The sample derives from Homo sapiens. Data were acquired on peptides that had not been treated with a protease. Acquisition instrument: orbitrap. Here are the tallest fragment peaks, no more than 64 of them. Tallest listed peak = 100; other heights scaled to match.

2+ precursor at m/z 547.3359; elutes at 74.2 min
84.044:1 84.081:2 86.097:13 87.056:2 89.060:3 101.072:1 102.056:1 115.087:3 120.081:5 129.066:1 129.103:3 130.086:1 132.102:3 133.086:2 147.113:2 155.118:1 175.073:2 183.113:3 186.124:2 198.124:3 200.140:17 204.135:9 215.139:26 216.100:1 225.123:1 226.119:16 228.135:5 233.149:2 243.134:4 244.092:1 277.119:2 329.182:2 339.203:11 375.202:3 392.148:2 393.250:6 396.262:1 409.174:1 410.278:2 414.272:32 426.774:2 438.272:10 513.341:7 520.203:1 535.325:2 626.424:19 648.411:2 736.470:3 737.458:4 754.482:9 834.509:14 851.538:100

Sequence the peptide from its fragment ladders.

Precursor (2+) at m/z 547.3359: neutral mass 1092.657 Da.

Beginning at water plus a proton (19.018), read the y ions from the C-terminus:
y1 147.113: +128.095 = K
y2 204.135: +57.022 = G
y4 414.272: +210.137 = possibly L/I + P (order not shown)
y5 513.341: +99.069 = V
y6 626.424: +113.083 = L/I
y7 754.482: +128.058 = Q
y8 851.538: +97.056 = P
The gap from the last y ion to the whole peptide (MH+) is 242.13, which corresponds to possibly E + L/I, or K + N (order not shown)

These singly charged ions give only part of the sequence: [242.13]PQLV[210.137]GK. L stands for leucine or isoleucine, which have the same mass.

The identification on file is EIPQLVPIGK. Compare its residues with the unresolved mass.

242.13 Da is EI, whose residues add up to 242.127.
210.137 Da is PI, whose residues add up to 210.137.
Peptide mass: 1092.654 Da (calculated).

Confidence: 0.99
Fragment ions: imm E-H2O (84.044) | imm K-NH3 (84.081) | imm L/I (86.097) | imm Q (101.072) | a1 (102.056) | y1-H2O (129.103) | y1-NH3 (130.086) | y1 (147.113) | y2-H2O (186.124) | internal-PQ-CO (198.124) | y2 (204.135) | a2 (215.139) | b2-H2O (225.123) | internal-PQ (226.119) | b2 (243.134) | internal-IPQ (339.203) | y4-H2O (396.262) | y4 (414.272) | internal-PQLV (438.272) | y5 (513.341) | internal-PQLVP (535.325) | y6 (626.424) | internal-PQLVPI (648.411) | y7-NH3 (737.458) | y7 (754.482) | y8-NH3 (834.509) | y8 (851.538)